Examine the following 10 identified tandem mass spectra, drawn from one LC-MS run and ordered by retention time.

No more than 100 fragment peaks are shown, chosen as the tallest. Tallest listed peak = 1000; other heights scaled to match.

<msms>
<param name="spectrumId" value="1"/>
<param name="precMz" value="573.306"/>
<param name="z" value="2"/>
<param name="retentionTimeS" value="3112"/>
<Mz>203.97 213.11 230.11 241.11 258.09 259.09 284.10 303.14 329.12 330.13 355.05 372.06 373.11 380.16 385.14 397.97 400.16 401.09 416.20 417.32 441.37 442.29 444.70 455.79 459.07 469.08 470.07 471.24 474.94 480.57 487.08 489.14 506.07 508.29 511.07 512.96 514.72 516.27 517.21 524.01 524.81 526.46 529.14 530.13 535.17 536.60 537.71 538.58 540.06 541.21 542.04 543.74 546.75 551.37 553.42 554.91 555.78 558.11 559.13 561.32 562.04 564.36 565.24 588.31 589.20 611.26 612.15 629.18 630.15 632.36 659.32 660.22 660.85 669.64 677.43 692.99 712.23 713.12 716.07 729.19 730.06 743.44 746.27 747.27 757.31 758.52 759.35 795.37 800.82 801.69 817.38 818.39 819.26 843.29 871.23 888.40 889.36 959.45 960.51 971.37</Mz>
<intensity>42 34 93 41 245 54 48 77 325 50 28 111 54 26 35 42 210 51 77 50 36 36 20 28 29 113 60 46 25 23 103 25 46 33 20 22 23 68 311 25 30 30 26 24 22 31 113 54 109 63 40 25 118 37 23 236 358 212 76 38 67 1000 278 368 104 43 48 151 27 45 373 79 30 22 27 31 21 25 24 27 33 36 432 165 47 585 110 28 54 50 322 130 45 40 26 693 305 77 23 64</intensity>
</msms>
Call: WAAASAATLQR
Assignment confidence: 0.99
Other possibilities: none
Calculated monoisotopic mass: 1144.5989 Da | Backbone bonds with an ion: 10 of 10 | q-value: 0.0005
Fragment matches: precursor-H2O++ = 564.36; y9 = 888.40; y7 = 746.27; y6 = 659.32; y5 = 588.31; b3 = 329.12; y8 = 817.38; y4 = 517.21; y9 isotope = 889.36; b2 = 258.09; b6 = 558.11; b4 = 400.16; y7 isotope = 747.27; b7 = 629.18; y8 isotope = 818.39; b5-H2O = 469.08; a4 = 372.06; y5 isotope = 589.20; b5 = 487.08; a2 = 230.11; y6 isotope = 660.22; y3 = 416.20; y2 = 303.14; y10 = 959.45; b6 isotope = 559.13; b10 = 971.37; b4 isotope = 401.09; b7-H2O = 611.26; b9 = 843.29; b7 isotope = 630.15; y10 isotope = 960.51

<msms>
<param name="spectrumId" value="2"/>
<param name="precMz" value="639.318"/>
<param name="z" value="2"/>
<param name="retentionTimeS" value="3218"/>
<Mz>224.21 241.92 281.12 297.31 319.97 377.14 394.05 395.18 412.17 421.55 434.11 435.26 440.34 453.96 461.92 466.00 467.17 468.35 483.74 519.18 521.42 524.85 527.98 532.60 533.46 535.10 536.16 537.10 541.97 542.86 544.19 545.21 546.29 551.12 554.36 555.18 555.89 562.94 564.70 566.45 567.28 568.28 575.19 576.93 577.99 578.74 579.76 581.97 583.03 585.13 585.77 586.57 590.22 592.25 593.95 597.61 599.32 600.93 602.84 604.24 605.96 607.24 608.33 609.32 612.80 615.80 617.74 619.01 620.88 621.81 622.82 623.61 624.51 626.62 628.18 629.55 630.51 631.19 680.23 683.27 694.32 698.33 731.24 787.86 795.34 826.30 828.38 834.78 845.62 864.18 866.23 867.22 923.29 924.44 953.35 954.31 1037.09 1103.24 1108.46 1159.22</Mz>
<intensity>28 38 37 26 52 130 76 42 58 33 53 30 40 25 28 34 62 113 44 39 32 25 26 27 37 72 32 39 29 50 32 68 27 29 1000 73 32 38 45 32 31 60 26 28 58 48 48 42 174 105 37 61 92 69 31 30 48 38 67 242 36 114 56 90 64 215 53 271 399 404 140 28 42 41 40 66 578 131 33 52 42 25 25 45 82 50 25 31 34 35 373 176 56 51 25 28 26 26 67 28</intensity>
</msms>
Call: LGPGSPAYTMGAR
Assignment confidence: 0.98
Other possibilities: none
Calculated monoisotopic mass: 1276.6234 Da | Backbone bonds with an ion: 4 of 12 | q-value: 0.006
Fragment matches: y11++ = 554.36; precursor-H2O++ = 630.51; y8 = 866.23; y8 isotope = 867.22; y12++ = 583.03; precursor-NH3++ = 631.19; y9-H2O++ = 468.35; b5 = 412.17; y6 = 698.33

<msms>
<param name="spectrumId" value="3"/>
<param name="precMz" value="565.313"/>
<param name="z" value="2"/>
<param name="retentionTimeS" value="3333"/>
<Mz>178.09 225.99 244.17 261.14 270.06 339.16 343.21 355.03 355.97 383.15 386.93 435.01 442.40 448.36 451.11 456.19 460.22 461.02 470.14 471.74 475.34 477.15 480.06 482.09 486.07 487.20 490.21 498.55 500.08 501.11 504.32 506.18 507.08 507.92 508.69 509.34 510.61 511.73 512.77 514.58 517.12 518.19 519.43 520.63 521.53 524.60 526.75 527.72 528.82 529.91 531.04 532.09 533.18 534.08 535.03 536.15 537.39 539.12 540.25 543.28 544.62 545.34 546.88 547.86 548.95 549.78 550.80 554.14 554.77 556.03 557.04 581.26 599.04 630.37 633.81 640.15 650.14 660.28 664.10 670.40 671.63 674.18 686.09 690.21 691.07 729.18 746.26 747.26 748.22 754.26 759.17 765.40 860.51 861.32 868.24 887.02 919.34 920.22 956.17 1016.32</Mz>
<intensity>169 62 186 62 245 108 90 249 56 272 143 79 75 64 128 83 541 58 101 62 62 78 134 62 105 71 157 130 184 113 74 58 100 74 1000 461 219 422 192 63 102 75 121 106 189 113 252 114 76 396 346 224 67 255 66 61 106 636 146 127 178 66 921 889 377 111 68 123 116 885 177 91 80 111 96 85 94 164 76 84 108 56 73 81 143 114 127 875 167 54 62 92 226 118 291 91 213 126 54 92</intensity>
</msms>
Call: LGVISEAGVER
Assignment confidence: 0.99
Other possibilities: none
Calculated monoisotopic mass: 1128.6139 Da | Backbone bonds with an ion: 5 of 10 | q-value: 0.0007
Fragment matches: y10++ = 508.69; precursor-H2O++ = 556.03; y7 = 747.26; y4 = 460.22; b4 = 383.15; b3 = 270.06; y7 isotope = 748.22; y6 = 660.28; b5 = 470.14; y10 = 1016.32; b6-H2O = 581.26; b7 = 670.40; y4 isotope = 461.02

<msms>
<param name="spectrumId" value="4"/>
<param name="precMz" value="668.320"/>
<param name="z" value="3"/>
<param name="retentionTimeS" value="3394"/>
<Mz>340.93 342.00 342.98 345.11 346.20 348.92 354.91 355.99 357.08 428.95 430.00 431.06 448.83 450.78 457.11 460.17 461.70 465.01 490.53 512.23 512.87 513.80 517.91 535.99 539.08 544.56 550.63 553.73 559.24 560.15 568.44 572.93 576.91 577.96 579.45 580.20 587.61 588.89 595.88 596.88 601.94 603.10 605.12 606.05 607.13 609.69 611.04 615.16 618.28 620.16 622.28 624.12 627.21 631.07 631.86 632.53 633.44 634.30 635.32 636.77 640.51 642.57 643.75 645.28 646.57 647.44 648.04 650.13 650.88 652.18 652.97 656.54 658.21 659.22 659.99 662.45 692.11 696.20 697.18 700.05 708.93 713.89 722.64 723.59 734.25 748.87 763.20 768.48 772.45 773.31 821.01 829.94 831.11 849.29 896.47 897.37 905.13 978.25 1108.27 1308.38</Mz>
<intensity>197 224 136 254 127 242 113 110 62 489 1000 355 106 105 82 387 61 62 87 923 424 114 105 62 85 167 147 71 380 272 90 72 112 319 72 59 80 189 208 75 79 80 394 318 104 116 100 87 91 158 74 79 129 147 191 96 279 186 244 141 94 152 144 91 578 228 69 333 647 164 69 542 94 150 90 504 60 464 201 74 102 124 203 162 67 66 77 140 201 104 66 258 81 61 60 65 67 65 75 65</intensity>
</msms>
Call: [-17.0265]-QLEDHKDEESIHVDLGR
Assignment confidence: 0.99
Other possibilities: none
Calculated monoisotopic mass: 2001.9392 Da | Backbone bonds with an ion: 9 of 16 | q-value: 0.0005
Fragment matches: y13+++ = 512.23; precursor-H2O+++ = 662.45; y6 = 696.20; y4 = 460.17; y5 = 559.24; y10++ = 577.96; b14++ = 829.94; y3 = 345.11; y11++ = 635.32; b12++ = 722.64; y6 isotope = 697.18; b13++ = 772.45; b12-H2O++ = 713.89; y8++ = 448.83; b11-H2O++ = 645.28; b13-H2O++ = 763.20; b6 = 734.25; b8 = 978.25; b7 = 849.29; y8 = 896.47

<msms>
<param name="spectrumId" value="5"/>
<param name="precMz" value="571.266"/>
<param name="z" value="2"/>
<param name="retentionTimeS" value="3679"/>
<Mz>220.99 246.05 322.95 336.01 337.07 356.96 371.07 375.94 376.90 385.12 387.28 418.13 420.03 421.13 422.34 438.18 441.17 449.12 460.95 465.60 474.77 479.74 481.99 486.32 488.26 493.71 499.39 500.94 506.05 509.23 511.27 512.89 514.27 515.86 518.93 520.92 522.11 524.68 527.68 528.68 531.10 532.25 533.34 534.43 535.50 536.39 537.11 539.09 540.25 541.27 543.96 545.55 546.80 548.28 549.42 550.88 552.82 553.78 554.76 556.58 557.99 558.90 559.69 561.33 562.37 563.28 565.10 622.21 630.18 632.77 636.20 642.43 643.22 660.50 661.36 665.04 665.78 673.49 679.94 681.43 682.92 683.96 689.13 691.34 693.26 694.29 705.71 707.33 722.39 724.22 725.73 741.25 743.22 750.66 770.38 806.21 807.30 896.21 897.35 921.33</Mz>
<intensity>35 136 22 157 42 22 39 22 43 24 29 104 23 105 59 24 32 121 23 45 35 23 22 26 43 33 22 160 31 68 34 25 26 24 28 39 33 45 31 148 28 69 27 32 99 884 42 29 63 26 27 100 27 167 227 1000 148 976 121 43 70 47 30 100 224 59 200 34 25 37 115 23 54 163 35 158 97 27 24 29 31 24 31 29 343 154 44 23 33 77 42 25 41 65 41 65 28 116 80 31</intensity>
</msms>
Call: YGDLGAFGDAR
Assignment confidence: 0.99
Other possibilities: none
Calculated monoisotopic mass: 1140.5200 Da | Backbone bonds with an ion: 7 of 10 | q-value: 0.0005
Fragment matches: y7 = 693.26; precursor-H2O++ = 562.37; y5 = 565.10; b3 = 336.01; y7 isotope = 694.29; y2 = 246.05; b4 = 449.12; b9 = 896.21; y6 = 636.20; a4 = 421.13; y4 = 418.13; b9 isotope = 897.35; b7 = 724.22; b2 = 220.99; b5 = 506.05; y9 = 921.33

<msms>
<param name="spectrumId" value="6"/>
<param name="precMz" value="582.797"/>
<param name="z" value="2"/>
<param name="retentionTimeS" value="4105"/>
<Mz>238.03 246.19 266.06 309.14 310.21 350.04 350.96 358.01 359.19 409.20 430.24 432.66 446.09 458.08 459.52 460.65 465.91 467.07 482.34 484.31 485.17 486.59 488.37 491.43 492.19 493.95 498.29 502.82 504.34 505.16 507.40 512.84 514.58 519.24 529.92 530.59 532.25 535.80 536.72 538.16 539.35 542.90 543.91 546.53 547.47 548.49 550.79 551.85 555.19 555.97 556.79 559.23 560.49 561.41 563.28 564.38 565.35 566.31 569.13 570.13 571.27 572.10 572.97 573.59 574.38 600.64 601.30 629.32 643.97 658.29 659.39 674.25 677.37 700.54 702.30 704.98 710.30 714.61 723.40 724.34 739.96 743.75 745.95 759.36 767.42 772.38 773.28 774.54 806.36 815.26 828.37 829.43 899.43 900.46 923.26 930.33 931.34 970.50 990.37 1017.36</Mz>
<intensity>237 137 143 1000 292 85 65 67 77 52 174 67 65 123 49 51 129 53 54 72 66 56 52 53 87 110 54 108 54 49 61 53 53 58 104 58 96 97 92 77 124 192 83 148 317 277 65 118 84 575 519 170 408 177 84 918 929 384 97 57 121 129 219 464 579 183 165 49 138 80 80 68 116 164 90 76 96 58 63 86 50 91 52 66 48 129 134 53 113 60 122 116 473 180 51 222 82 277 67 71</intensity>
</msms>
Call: FSDLDEVIAR
Assignment confidence: 0.90
Other possibilities: none
Calculated monoisotopic mass: 1163.5823 Da | Backbone bonds with an ion: 6 of 9 | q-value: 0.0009
Fragment matches: precursor-H2O++ = 573.59; y8 = 930.33; y2 = 246.19; y8++ = 465.91; b7 = 806.36; y6 = 702.30; b3 = 350.04; y8 isotope = 931.34; y3 = 359.19; b9 = 990.37

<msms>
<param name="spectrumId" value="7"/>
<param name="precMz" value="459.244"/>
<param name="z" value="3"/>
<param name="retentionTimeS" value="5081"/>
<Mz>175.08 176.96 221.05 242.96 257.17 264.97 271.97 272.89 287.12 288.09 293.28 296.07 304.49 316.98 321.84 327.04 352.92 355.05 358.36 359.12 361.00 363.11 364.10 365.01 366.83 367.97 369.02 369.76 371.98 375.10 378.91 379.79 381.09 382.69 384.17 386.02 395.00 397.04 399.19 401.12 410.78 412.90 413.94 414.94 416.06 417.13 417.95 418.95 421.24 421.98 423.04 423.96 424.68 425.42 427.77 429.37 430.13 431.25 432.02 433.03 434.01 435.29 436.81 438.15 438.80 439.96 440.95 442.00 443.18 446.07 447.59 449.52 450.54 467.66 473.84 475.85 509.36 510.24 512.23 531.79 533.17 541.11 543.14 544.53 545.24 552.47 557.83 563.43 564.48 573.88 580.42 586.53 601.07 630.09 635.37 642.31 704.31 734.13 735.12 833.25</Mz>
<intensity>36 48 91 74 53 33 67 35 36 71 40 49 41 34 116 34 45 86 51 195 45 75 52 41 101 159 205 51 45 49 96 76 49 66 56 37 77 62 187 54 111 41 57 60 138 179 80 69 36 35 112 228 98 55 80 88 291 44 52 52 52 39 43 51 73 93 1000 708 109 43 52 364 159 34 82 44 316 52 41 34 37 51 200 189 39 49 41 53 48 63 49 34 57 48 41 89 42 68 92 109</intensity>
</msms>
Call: GC[+57.0215]MSGAAVVLAALR
Assignment confidence: 0.99
Other possibilities: none
Calculated monoisotopic mass: 1374.7112 Da | Backbone bonds with an ion: 5 of 13 | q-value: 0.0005
Fragment matches: b11++ = 509.36; y4 = 430.13; y5 = 543.14; y3 = 359.12; b12++ = 544.53; b9++ = 417.13; b8++ = 367.97; y6++ = 321.84; b9 = 833.25; y6 = 642.31; b10++ = 473.84; y2 = 288.09; b8 = 734.13; y4 isotope = 431.25

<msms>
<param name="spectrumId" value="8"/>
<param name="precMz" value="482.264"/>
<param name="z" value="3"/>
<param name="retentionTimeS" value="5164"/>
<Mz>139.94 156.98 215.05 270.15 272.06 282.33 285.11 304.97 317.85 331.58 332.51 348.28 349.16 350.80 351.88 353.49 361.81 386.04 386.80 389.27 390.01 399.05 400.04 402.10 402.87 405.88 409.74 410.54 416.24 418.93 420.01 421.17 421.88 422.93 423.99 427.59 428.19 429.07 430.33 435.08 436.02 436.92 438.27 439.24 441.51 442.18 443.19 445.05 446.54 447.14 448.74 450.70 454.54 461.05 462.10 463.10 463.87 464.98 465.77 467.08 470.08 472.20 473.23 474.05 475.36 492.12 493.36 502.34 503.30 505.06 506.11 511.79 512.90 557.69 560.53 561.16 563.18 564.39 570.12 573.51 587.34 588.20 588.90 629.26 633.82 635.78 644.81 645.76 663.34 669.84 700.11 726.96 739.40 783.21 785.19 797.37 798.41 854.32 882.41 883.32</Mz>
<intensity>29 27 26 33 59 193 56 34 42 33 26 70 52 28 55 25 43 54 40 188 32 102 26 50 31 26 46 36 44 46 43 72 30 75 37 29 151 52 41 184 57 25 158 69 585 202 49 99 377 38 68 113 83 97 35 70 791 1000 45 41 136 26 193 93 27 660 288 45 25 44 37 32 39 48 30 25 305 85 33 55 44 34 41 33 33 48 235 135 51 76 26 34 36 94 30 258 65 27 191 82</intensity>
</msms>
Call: GVIDIAVDVAGYPR
Assignment confidence: 0.99
Other possibilities: none
Calculated monoisotopic mass: 1443.7722 Da | Backbone bonds with an ion: 8 of 13 | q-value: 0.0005
Fragment matches: y4 = 492.12; b9++ = 441.51; y5 = 563.18; y12++ = 644.81; y5++ = 282.33; b9 = 882.41; y7++ = 389.27; y3 = 435.08; b8 = 783.21; b9 isotope = 883.32; y2 = 272.06; y3 isotope = 436.02; b3 = 270.15

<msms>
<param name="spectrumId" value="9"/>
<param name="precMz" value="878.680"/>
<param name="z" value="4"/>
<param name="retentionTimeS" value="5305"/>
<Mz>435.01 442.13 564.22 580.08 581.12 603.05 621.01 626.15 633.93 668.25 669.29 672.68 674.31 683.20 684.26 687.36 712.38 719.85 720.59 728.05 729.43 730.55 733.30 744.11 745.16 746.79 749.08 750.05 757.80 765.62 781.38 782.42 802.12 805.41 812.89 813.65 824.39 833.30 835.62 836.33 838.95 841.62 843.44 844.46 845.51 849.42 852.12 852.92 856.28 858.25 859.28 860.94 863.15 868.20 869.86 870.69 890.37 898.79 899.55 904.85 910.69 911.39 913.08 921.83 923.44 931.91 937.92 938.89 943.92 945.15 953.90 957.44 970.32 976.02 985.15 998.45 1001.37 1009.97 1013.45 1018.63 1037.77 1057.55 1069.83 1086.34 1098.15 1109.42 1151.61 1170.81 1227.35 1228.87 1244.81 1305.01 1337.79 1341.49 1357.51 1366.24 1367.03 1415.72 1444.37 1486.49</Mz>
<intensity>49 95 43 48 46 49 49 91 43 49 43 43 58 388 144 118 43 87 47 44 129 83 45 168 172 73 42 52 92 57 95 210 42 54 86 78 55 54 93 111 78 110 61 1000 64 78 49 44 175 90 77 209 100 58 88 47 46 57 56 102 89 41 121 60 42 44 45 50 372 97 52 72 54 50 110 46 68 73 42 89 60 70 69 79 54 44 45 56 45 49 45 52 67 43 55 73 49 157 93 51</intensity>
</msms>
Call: C[+57.0215]C[+57.0215]LYAGIHLNGINPGTTPSQWNFQVGPSPGIR
Assignment confidence: 0.90
Other possibilities: none
Calculated monoisotopic mass: 3510.6925 Da | Backbone bonds with an ion: 9 of 31 | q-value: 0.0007
Fragment matches: y7 = 683.20; y8 = 782.42; b13++ = 744.11; y7 isotope = 684.26; b17-H2O++ = 913.08; y4 = 442.13; y15++ = 835.62; y6 = 626.15; y10 = 1057.55; b17++ = 921.83; y12 = 1357.51; b13 = 1486.49; b5 = 668.25; y19++ = 1013.45

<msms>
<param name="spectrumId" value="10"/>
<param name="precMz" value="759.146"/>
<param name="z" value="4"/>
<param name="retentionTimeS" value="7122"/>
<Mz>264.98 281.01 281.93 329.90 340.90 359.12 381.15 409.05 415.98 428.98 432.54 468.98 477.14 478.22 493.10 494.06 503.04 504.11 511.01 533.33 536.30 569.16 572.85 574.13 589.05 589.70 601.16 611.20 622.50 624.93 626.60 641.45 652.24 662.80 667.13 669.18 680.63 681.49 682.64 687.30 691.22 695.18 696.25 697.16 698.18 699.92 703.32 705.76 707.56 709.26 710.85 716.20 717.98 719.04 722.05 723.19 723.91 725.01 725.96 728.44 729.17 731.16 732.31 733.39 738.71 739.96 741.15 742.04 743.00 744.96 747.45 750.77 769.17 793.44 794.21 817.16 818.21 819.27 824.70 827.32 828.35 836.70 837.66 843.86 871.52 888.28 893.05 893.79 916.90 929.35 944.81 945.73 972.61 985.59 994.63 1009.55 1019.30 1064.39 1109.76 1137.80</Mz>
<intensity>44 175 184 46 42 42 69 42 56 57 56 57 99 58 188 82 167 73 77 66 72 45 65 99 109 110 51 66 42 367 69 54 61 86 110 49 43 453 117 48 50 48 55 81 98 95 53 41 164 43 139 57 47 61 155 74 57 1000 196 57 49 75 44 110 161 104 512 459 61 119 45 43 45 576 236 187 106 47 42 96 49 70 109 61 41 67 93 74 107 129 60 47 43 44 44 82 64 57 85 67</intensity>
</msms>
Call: LPLGAAVEIEAIALSGDLVIAEAGPC[+57.0215]PC[+57.0215]AR
Assignment confidence: 0.90
Other possibilities: none
Calculated monoisotopic mass: 3032.5675 Da | Backbone bonds with an ion: 13 of 29 | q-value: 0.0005
Fragment matches: b15++ = 725.01; y15++ = 793.44; b14++ = 681.49; b13++ = 624.93; y7 = 817.16; y4 = 503.04; y13++ = 707.56; y18++ = 929.35; b8-H2O = 733.39; b19++ = 916.90; y7 isotope = 818.21; b21++ = 1009.55; y4 isotope = 504.11; b4 = 381.15; y8 = 888.28; y19++ = 985.59; b7 = 622.50

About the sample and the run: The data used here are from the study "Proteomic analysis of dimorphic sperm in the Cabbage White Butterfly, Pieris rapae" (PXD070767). Taxon: Pieris rapae rapae. Sample details: health: wild-caught adult male. Protease used: trypsin. Instrument: Orbitrap Fusion Lumos; fragmentation: CID. Expect fragment mass errors of up to 0.5 m/z.